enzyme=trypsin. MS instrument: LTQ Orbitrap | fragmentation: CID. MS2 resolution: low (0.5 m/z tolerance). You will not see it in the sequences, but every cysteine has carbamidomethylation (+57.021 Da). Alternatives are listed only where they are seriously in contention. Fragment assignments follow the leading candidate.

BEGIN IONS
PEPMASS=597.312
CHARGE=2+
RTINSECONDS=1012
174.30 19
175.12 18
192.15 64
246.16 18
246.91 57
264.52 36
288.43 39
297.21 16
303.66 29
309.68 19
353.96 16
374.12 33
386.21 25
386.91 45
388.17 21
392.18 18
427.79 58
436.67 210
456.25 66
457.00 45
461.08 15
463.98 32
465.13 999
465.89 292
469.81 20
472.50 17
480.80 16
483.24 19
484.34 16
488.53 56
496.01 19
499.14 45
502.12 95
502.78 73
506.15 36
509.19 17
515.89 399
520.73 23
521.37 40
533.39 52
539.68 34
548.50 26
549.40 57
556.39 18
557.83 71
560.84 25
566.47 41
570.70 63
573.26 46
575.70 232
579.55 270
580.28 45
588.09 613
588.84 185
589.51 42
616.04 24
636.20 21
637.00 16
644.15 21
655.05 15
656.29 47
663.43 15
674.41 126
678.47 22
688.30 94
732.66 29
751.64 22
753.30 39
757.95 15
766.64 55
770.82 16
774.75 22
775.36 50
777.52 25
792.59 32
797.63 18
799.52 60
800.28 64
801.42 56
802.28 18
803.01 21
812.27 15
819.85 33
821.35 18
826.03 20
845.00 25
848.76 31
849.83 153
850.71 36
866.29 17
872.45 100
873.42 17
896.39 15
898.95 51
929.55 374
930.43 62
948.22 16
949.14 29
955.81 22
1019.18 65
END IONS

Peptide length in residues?
A total of 10 residues.

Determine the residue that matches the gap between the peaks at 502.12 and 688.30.
The distance between the peaks is 186.18, which fits the residue mass of tryptophan (W), 186.08.

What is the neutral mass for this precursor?
1192.609 Da, the result of (m/z minus 1.00728) times 2.

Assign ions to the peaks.
y3+ = 374.12 | y4+ = 502.12 | y5+ = 688.30 | y6+ = 775.36 | y7+ = 872.45 | y7++ = 436.67 | y8+ = 929.55 | y8++ = 465.13 | y9++ = 515.89 | b5+ = 506.15 | b6-H2O+ = 674.41 | precursor-H2O++ = 588.09 | y7+ 13C = 873.42

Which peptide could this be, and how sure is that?
YTGPSWKQAR
Certainty: 0.99

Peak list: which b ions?
b5.